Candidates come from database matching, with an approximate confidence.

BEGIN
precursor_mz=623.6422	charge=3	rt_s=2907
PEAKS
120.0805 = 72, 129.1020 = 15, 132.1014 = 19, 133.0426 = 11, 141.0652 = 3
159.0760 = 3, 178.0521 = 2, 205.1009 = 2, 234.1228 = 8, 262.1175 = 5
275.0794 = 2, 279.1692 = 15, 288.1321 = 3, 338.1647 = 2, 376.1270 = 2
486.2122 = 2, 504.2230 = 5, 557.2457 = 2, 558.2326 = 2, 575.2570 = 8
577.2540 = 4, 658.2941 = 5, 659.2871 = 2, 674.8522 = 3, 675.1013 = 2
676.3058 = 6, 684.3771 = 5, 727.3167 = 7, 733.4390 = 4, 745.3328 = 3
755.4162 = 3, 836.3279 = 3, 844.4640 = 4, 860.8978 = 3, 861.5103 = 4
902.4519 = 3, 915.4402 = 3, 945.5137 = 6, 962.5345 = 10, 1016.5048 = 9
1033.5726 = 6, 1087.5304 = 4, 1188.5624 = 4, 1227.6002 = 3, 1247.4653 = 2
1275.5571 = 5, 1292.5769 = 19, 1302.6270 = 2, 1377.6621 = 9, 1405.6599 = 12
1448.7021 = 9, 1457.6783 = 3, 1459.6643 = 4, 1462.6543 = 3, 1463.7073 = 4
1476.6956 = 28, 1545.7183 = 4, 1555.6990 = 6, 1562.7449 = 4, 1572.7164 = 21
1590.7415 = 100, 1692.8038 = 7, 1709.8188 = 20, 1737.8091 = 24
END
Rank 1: KC[Carbamidomethyl]NTATC[Carbamidomethyl]ATQRLANFL - very strong
Formula: C77H129N25O25S2; Precursor mass error: +0.8 ppm; Share of listed intensity explained: 80%; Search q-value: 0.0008; Neutral mass: 1867.905 Da; Order taken from the database: K1-T4, T9-Q10
Explained peaks: immonium F 120.0805, y1 132.1014, immonium C(cam) 133.0426, int. NF-CO 234.1228, int. NF 262.1175, int. C[Carbamidomethyl]N 275.0794, y2 279.1692, b5 2+ 288.1321, int. C[Carbamidomethyl]NT 376.1270, b4-H2O 486.2122, b4 504.2230, b5-H2O 557.2457, b5-NH3 558.2326, b5 575.2570, b6-H2O 658.2941, b6 676.3058, y6 733.4390, b7 836.3279, y7-NH3 844.4640, b15-NH3 2+ 860.8978, y8-NH3 945.5137, y8 962.5345, y9 1033.5726, b11-NH3 1275.5571, b11 1292.5769, a12 1377.6621, b12 1405.6599, a13 1448.7021, b13-NH3 1459.6643, b13 1476.6956, a14 1562.7449, b14-H2O 1572.7164, b14 1590.7415, a15 1709.8188, b15 1737.8091

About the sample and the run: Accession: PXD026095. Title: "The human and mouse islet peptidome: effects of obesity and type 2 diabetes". The study's record names Homo sapiens and Mus musculus. No digest: the peptides were measured without adding a protease. Analysis was carried out on Q Exactive.